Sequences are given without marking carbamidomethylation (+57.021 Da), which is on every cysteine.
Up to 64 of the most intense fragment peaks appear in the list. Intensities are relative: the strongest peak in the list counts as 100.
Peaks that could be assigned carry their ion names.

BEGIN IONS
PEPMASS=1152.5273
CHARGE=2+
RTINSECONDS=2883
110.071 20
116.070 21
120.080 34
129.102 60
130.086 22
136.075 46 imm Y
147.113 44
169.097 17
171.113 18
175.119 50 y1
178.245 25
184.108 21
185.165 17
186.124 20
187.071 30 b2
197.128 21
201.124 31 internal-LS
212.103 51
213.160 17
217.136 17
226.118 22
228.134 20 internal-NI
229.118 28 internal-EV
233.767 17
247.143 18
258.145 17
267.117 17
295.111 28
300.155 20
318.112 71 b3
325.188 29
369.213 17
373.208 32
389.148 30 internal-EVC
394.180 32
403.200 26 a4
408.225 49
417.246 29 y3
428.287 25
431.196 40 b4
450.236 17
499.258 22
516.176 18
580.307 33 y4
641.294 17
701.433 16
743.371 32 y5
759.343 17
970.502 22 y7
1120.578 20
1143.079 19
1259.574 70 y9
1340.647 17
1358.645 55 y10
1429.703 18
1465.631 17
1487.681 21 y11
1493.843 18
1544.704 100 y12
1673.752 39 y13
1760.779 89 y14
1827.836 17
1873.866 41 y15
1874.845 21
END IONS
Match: GEMILSEGEVCENIYYIER (almost certain)
Mods: only the fixed ones; Matched intensity: 47%; Backbone bonds with an ion: 14 of 18; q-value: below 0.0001; Observed mass: 2303.040 Da; Order not fixed by the main ion series: G1-E2, C11-E12, N13-I14, I17-E18

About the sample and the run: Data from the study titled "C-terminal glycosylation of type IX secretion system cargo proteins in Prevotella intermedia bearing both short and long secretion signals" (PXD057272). The sample was obtained from Prevotella intermedia ATCC 25611 = DSM 20706. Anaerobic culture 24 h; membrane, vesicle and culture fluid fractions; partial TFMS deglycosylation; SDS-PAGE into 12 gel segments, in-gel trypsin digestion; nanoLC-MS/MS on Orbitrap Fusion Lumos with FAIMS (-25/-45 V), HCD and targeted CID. Recorded for this sample: strain: ATCC 25611; medium: brain-heart infusion and tryptic soy broth with hemin, vitamin K and cysteine; time: 24 h growth. Enzymatic digestion was performed using trypsin. The mass spectrometer used for acquisition was Orbitrap Fusion Lumos.